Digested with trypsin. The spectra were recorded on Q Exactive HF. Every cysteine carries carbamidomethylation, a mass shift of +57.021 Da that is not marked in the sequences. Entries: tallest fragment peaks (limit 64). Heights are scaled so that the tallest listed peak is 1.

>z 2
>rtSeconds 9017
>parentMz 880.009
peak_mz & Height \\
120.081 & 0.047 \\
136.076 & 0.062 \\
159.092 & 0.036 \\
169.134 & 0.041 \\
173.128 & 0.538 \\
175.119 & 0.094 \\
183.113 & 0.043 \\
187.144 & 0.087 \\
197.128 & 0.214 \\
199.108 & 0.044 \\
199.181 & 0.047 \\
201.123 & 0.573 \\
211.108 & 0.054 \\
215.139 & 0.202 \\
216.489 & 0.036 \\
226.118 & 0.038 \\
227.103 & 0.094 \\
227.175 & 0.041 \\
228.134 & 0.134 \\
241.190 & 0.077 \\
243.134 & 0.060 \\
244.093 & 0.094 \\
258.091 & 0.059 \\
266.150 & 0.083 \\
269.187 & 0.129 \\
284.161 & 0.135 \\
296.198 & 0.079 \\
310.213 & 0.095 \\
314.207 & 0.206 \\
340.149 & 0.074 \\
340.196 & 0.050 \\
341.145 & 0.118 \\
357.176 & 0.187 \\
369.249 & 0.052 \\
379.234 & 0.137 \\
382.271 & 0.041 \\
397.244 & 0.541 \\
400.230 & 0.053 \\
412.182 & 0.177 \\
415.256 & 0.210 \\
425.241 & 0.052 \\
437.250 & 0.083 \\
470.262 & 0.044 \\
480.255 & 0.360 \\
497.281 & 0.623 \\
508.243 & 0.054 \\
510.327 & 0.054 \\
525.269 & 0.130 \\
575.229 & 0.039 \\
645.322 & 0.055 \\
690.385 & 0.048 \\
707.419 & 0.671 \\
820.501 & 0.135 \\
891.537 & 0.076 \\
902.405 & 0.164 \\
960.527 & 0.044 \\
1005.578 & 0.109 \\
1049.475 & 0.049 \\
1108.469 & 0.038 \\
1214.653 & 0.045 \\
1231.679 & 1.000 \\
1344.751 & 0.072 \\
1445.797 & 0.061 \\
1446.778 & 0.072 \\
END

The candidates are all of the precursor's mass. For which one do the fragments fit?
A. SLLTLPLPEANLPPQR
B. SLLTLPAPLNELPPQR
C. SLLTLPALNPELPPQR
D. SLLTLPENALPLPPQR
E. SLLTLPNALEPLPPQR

Candidate D, SLLTLPENALPLPPQR.

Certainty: secure
Interpreted peaks: {"175.119": "y1", "400.230": "y3", "497.281": "y4", "707.419": "y6", "820.501": "y7", "891.537": "y8", "1005.578": "y9", "1231.679": "y11", "1344.751": "y12", "1445.797": "y13", "201.123": "b2", "314.207": "b3", "415.256": "b4", "480.255": "y4-NH3", "690.385": "y6-NH3", "1214.653": "y11-NH3", "183.113": "b2-H2O", "296.198": "b3-H2O", "397.244": "b4-H2O", "510.327": "b5-H2O", "173.128": "a2", "187.144": "internal-LT-CO", "197.128": "internal-LT-H2O", "199.108": "internal-PE-CO", "199.181": "internal-LL-CO", "215.139": "internal-LT", "226.118": "internal-PQ", "227.103": "internal-PE", "227.175": "internal-LL", "244.093": "internal-EN", "341.145": "internal-PEN", "412.182": "internal-PENA", "525.269": "internal-PENAL"}
Likely co-fragmented peptide: LNELLEFPCSFTYK (2+, m/z 880.93): b2 228.134, b3 357.176, b4 470.262, y5 645.322, y7 902.405, y8 1049.475